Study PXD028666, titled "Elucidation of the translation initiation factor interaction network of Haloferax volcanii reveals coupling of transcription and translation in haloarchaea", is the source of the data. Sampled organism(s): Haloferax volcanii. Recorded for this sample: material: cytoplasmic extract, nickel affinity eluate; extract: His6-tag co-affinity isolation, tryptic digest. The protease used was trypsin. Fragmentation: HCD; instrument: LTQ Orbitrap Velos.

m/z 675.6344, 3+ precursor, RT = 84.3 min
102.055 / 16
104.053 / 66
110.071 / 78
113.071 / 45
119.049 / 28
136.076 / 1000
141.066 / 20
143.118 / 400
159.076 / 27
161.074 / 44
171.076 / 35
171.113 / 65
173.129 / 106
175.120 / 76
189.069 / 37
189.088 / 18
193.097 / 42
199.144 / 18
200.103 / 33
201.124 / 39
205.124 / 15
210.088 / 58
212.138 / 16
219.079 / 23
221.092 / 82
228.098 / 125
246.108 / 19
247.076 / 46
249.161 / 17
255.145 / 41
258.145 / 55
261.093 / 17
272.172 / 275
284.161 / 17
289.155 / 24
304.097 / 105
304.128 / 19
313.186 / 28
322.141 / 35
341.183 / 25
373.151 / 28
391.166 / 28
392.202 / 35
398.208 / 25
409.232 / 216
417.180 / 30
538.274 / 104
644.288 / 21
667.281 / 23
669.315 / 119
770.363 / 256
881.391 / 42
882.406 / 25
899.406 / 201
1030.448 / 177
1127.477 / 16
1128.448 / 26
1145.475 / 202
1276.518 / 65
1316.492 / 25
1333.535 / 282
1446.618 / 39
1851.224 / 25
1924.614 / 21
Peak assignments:
| m/z | ion |
|---|---|
| 102.055 | imm E |
| 104.053 | imm M |
| 110.071 | imm H |
| 136.076 | imm Y |
| 141.066 | internal GT-H2O |
| 143.118 | a2 |
| 159.076 | internal GT |
| 161.074 | internal GM-CO |
| 171.076 | internal TS-H2O |
| 171.113 | b2 |
| 173.129 | internal SL-CO |
| 175.120 | y1 |
| 189.069 | internal GM |
| 189.088 | internal TS |
| 193.097 | internal YG-CO |
| 201.124 | internal SL |
| 219.079 | internal MD-CO |
| 221.092 | internal YG |
| 228.098 | internal GTS-H2O |
| 246.108 | internal GTS |
| 247.076 | internal MD |
| 255.145 | y2-NH3 |
| 258.145 | internal SLG |
| 261.093 | internal ME |
| 272.172 | y2 |
| 304.097 | internal GMD |
| 304.128 | internal YGT-H2O |
| 322.141 | internal YGT |
| 392.202 | y3-NH3 |
| 409.232 | y3 |
| 417.180 | internal LGMD |
| 538.274 | y4 |
| 669.315 | y5 |
| 770.363 | y6 |
| 881.391 | y7-H2O |
| 899.406 | y7 |
| 1030.448 | y8 |
| 1128.448 | y9-NH3 |
| 1145.475 | y9 |
| 1276.518 | y10 |
| 1333.535 | y11 |
| 1446.618 | y12 |
Assignment: GLYGTSLGMDMETMEHPR (0.99)
Calculated mass: 2023.8802 Da; Precursor error: +0.6 ppm; Backbone bonds with an ion: 13 of 17; Neutral mass: 2023.881 Da; Order not shown by the fragments: G1-L2, Y3-S6